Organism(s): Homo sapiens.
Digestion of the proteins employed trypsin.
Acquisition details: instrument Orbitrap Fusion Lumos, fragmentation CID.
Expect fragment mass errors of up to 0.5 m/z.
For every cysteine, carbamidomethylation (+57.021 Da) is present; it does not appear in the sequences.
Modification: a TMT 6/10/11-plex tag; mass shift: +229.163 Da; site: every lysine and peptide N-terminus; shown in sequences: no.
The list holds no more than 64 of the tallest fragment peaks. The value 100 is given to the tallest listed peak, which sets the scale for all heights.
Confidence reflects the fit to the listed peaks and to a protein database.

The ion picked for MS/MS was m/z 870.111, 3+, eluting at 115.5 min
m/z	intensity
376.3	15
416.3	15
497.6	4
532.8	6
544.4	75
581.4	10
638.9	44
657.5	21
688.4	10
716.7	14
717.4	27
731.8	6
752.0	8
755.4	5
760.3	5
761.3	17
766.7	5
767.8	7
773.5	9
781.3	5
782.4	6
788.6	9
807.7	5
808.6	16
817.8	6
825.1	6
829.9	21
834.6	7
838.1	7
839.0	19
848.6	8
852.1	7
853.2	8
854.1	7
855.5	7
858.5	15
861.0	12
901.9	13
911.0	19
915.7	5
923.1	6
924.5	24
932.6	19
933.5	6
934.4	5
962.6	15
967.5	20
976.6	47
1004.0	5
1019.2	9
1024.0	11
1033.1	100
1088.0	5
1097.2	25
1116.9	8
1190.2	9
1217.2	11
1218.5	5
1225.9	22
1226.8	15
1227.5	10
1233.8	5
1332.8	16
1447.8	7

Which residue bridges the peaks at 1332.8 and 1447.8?
The residue mass of aspartate (D) is 115.0, which matches the gap of 115.0.

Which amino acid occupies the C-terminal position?
That is lysine (K).

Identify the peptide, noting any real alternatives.
1. ADSEEERDDVSTLGSMLPAK: 0.99

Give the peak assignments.
376.3 -> y1 +K, 544.4 -> y3 +PA, 657.5 -> y4 +L, 788.6 -> y5 +M, 932.6 -> y7 +GS, 1233.8 -> y10 +STL, 1332.8 -> y11 +V, 1447.8 -> y12 +D, 924.5 -> y15(2+) +ERD, 1097.2 -> y18(2+) +SEE, 416.3 -> b2 +AD, 761.3 -> b5 +SEE, 581.4 -> b8(2+) +ERD, 638.9 -> b9(2+) +D, 688.4 -> b10(2+) +V, 839.0 -> b13(2+) +STL, 911.0 -> b15(2+) +GS, 976.6 -> b16(2+) +M, 1033.1 -> b17(2+) +L, 829.9 -> b13-H2O(2+), 901.9 -> b15-H2O(2+), 967.5 -> b16-H2O(2+), 1024.0 -> b17-H2O(2+), 858.5 -> b14-H2O(2+) or y6-NH3, 933.5 -> y7 M+1

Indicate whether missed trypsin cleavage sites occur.
Missed cleavages: 1; C-terminal to R7.

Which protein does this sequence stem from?
Polyhomeotic-like protein 1 (PHC1, P78364), residues 643 to 662.

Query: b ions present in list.
b2, b5, b8, b9, b10, b13, b15, b16 and b17.